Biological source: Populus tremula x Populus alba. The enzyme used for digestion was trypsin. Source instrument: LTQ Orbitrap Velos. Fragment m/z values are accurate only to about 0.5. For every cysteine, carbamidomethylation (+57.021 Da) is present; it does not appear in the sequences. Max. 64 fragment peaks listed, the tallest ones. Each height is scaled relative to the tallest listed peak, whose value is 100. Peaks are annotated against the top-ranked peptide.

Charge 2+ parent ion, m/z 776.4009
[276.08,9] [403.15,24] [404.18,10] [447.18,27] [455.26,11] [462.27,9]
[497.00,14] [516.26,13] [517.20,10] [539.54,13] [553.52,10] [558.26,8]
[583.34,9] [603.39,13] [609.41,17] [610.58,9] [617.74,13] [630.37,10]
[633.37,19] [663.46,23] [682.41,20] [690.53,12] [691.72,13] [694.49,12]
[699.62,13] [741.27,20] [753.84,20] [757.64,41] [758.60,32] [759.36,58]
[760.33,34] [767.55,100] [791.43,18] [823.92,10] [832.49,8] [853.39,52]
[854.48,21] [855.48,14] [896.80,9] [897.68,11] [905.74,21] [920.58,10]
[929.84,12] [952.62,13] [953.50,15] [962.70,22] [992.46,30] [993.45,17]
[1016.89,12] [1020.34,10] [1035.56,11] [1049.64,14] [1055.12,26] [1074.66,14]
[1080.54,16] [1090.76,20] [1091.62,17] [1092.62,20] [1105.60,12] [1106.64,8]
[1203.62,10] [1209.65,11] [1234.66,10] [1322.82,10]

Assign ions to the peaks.
| m/z | ion |
|---|---|
| 462.27 | y4 |
| 609.41 | y5 +F |
| 853.39 | y7 +DE |
| 952.62 | y8 +V |
| 1080.54 | y9 +Q |
| 1209.65 | y10 +E |
| 1322.82 | y11 +L |
| 1203.62 | b10 |
| 455.26 | b4-NH3 |
| 583.34 | b5-NH3 |
| 682.41 | b6-NH3 |
| 767.55 | precursor-H2O 2+ |
| 610.58 | y5 M+1 |
| 854.48 | y7 M+1 |

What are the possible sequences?
QTLEQVDEFLTTK, probability 99%

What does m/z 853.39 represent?
Peak m/z 853.39 -> y7: the last 7 residues (DEFLTTK), charge 1+.

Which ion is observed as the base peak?
That's precursor-H2O 2+ at m/z 767.55, in other words the whole peptide after loss of water.

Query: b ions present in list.
b10.

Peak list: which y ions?
y4, y5, y7, y8, y9, y10 and y11.